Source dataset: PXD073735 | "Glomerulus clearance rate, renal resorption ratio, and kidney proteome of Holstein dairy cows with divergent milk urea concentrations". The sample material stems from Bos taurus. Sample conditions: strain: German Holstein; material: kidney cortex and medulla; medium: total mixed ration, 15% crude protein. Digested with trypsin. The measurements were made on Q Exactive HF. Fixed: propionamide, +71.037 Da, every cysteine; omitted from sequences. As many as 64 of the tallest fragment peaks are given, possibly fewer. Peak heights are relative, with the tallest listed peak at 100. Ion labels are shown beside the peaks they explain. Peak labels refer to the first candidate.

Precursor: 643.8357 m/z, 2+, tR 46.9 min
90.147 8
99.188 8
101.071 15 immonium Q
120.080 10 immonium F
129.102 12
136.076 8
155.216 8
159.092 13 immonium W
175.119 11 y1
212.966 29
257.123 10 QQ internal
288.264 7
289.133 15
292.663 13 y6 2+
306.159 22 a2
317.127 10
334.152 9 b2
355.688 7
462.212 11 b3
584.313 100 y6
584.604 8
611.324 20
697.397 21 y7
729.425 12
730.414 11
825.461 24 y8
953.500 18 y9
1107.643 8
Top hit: WFQQIPGSAPR
Est. probability: 0.99
Calculated mass: 1285.6568 Da; Precursor error: +0.1 ppm; Backbone bonds with an ion: 5 of 10; Precursor neutral mass: 1285.657 Da